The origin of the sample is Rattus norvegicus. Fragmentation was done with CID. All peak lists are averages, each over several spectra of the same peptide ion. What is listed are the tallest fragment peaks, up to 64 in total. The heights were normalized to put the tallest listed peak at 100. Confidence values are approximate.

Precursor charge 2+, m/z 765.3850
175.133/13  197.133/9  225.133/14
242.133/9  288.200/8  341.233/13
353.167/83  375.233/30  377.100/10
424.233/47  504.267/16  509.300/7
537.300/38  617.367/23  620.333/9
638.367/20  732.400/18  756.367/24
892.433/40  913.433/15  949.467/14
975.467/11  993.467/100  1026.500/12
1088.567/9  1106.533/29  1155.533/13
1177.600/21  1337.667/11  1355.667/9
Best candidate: Q(-17.03)LQALTC(+57.02)DLESLR 0.99
Theoretical neutral mass: 1528.7555 Da; Explained intensity: 78%; From protein: Glial fibrillary acidic protein (Gfap, P47819); Residues: 286-298; Residues whose order the peaks leave open: Q1-L2
Ions assigned: {"a_2": 197.133, "b_2": 225.133, "y_2": 288.200, "y_3": 375.233, "b_4": 424.233, "y_4": 504.267, "b_5": 537.300, "y_5": 617.367, "b_6-H2O": 620.333, "b_6": 638.367, "y_6": 732.400, "precursor-H2O^2+": 756.367, "y_7": 892.433, "b_8": 913.433, "y_8-H2O": 975.467, "y_8": 993.467, "b_9": 1026.500, "y_9-H2O": 1088.567, "y_9": 1106.533, "b_10": 1155.533, "y_10": 1177.600, "b_12-H2O": 1337.667, "b_12": 1355.667}